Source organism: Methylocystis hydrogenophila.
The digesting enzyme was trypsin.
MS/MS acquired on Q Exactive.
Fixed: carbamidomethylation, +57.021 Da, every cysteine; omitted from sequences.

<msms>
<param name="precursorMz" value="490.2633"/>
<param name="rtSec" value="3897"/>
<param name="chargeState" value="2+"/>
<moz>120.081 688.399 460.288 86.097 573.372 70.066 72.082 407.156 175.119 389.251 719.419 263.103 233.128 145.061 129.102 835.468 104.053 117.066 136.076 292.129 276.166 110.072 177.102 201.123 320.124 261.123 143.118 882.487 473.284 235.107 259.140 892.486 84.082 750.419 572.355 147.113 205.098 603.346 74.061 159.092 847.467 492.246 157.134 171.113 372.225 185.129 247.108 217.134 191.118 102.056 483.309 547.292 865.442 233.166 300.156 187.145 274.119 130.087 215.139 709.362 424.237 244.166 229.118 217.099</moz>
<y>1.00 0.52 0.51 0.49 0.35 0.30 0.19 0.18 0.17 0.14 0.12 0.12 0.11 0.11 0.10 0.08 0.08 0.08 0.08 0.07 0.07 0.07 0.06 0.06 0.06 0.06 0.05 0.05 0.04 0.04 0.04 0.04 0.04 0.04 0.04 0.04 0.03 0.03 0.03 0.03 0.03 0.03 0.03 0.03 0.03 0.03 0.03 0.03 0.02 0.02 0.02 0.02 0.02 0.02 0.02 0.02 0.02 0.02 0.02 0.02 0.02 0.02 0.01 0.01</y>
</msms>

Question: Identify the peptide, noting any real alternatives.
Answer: SGFDIALTR
Conf.: almost certain

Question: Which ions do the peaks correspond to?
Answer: imm T = 74.061 | imm L/I = 86.097 | a2 = 117.066 | imm F = 120.081 | b2 = 145.061 | int IA-CO = 157.134 | y1 = 175.119 | int GF-CO = 177.102 | int IA = 185.129 | int LT-CO = 187.145 | int DI-CO = 201.123 | int GF = 205.098 | int LT = 215.139 | int DI = 229.118 | int FD-CO = 235.107 | y2-NH3 = 259.140 | int FD = 263.103 | b3-H2O = 274.119 | y2 = 276.166 | b3 = 292.129 | int DIA = 300.156 | int GFD = 320.124 | y3-NH3 = 372.225 | y3 = 389.251 | b4 = 407.156 | y4 = 460.288 | y5 = 573.372 | y6 = 688.399 | y7 = 835.468 | y8 = 892.486